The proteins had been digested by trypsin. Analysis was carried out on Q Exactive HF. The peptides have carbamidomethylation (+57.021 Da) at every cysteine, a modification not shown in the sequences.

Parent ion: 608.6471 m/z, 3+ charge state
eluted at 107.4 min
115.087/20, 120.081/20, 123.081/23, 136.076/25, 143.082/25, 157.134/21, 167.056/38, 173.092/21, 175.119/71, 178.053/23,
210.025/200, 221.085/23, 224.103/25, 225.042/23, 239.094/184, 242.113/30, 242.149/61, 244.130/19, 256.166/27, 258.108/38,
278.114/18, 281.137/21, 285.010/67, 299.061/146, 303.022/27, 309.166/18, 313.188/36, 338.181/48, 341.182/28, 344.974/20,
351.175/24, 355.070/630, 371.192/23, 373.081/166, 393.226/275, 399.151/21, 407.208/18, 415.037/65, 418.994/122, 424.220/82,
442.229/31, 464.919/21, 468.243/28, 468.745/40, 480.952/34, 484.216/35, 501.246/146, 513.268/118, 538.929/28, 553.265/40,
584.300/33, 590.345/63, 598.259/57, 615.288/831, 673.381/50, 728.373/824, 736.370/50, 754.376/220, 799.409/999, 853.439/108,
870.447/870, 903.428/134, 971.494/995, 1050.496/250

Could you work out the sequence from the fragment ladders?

The precursor sits at m/z 608.6471 with charge 3+, so the neutral mass is 1822.919 Da.

y series read C-terminus first; origin at water plus a proton (19.018):
y1 175.119: +156.101 = R
y2 338.181: +163.062 = Y
y3 501.246: +163.065 = Y
y4 615.288: +114.042 = N
y5 728.373: +113.085 = L/I
y6 799.409: +71.036 = A
y7 870.447: +71.038 = A
y8 971.494: +101.047 = T
From the end of the y ladder to the whole peptide (MH+): 852.43 = a gap of unknown composition

Reading the b ions from the N-terminus, with a proton (1.007) as the start:
b2 143.082: +142.075 = a gap consistent with A + A
b3 256.166: +113.084 = L/I
b5 513.268: +257.102 = possibly A + W, or C(+57.02) + P, or E + Q (order not shown)
b? 754.376: +241.108 = a gap of unknown composition
b? 853.439: +99.063 = V

What the steps support is <142.075>L<257.102><241.108>VTAALNYYR; they leave the rest open. L is written for L/I.

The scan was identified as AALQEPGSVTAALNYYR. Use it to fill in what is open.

Gap 142.075 -> AA (142.074)
Gap 257.102 -> QE (257.101)
Gap 241.108 -> PGS (241.106)
The peptide's calculated mass is 1822.921 Da.

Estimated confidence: near certain
What each peak is: {"175.12": "y1", "338.18": "y2", "501.25": "y3", "615.29": "y4", "728.37": "y5", "799.41": "y6", "870.45": "y7", "971.49": "y8", "143.08": "b2", "256.17": "b3", "513.27": "b5", "754.38": "b8", "853.44": "b9", "484.22": "y3-NH3", "598.26": "y4-NH3", "736.37": "b8-H2O", "115.09": "a2", "173.09": "internal TA", "224.10": "internal PGS-H2O", "242.11": "internal PGS", "242.15": "internal LQ", "244.13": "internal GSV", "258.11": "internal QE", "278.11": "internal NY", "313.19": "internal ALQ", "341.18": "internal PGSV", "371.19": "internal LQE", "442.23": "internal ALQE", "468.24": "internal LQEP", "136.08": "imm(Y)"}